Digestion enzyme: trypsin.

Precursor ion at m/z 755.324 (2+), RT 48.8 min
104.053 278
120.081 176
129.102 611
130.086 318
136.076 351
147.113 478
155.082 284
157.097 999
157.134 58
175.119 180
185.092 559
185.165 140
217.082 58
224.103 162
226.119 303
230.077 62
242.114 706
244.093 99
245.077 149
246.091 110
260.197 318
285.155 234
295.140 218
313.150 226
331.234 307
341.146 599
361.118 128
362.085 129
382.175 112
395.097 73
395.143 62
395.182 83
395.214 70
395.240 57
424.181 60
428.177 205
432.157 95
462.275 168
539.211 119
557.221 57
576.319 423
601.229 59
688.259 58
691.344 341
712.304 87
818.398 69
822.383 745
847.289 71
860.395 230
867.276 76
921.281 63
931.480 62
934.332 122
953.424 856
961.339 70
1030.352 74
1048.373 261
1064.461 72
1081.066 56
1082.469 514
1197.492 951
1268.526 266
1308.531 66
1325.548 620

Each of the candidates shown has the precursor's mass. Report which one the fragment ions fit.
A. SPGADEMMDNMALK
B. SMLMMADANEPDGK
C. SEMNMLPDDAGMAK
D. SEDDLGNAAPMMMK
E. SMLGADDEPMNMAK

Candidate A: SPGADEMMDNMALK. Counting the matched b and y ions gives 20 for A, 1 for B, 2 for C, 2 for D and 1 for E.

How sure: 0.99
Interpreted peaks: 104.053 [imm M]; 129.102 [y1-H2O]; 130.086 [y1-NH3]; 147.113 [y1]; 155.082 [int(PG)]; 157.097 [a2]; 185.092 [b2]; 217.082 [int(DE-CO)]; 224.103 [b3-H2O]; 226.119 [int(PGA)]; 230.077 [int(DN)]; 242.114 [b3]; 244.093 [int(GAD)]; 245.077 [int(DE)]; 246.091 [int(NM)]; 260.197 [y2]; 285.155 [a4]; 295.140 [b4-H2O]; 313.150 [b4]; 331.234 [y3]; 341.146 [int(PGAD)]; 361.118 [int(MDN)]; 428.177 [b5]; 432.157 [int(DNMA)]; 462.275 [y4]; 539.211 [b6-H2O]; 557.221 [b6]; 576.319 [y5]; 601.229 [int(PGADEM)]; 688.259 [b7]; 691.344 [y6]; 822.383 [y7]; 934.332 [b9]; 953.424 [y8]; 1030.352 [b10-H2O]; 1048.373 [b10]; 1064.461 [y9-H2O]; 1082.469 [y9]; 1197.492 [y10]; 1268.526 [y11]; 1308.531 [y12-NH3]; 1325.548 [y12]